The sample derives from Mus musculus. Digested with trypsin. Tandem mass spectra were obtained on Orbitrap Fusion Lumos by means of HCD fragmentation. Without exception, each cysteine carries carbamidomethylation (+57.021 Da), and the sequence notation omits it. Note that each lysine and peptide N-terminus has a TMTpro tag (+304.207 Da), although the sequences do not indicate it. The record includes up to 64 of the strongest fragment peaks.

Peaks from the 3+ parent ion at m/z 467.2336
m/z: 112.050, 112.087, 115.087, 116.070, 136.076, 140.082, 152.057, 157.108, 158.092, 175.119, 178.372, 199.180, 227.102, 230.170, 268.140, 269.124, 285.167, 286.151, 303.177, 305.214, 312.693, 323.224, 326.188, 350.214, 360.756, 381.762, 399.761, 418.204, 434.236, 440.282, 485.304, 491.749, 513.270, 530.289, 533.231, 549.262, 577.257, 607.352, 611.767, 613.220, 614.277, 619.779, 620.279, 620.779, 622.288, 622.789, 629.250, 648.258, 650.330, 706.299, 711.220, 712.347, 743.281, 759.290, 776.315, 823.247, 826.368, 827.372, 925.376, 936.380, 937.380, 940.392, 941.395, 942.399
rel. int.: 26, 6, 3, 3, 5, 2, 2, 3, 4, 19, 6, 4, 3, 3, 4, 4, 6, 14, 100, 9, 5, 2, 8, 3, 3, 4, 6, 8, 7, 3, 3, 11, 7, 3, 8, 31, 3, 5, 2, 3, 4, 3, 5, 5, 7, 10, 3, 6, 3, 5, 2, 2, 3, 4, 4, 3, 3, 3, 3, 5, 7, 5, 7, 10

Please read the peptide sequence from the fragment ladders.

Neutral precursor mass: 1398.679 Da, from m/z 467.2336 at charge 3+.

In the y series, reading runs from the C-terminus and begins at water plus a proton (19.018):
y1 175.119: +156.101 = R
y2 303.177: +128.058 = Q
y3 418.204: +115.027 = D
y4 533.231: +115.027 = D
y5 648.258: +115.027 = D
y6 776.315: +128.057 = Q
Delta (MH+ - last y): 623.37 = possibly R + Y, after taking off the terminal +304.21

These singly charged ions give only part of the sequence: [623.37 Da]QDDDQR.

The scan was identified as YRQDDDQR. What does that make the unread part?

Gap 623.37 -> [+304.2071]-YR (623.372)
Its calculated mass is 1398.681 Da, and the precursor gives 1398.679.

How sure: almost certain, 99%
Peak identities: y2 303.177 | b6 2+ 549.262 | y1 175.119 | y2-NH3 286.151 | b5 2+ 491.749 | intact tag 305.214 | y4 533.231 | y3 418.204 | b4 2+ 434.236 | y2-H2O 285.167 | immonium R-NH3 112.087 | y5 648.258 | immonium Y 136.076 | b2 2+ 312.693 | b2-NH3 607.352 | y6 776.315 | y6-NH3 759.290 | y1-NH3 158.092 | a1 440.282 | y1-H2O 157.108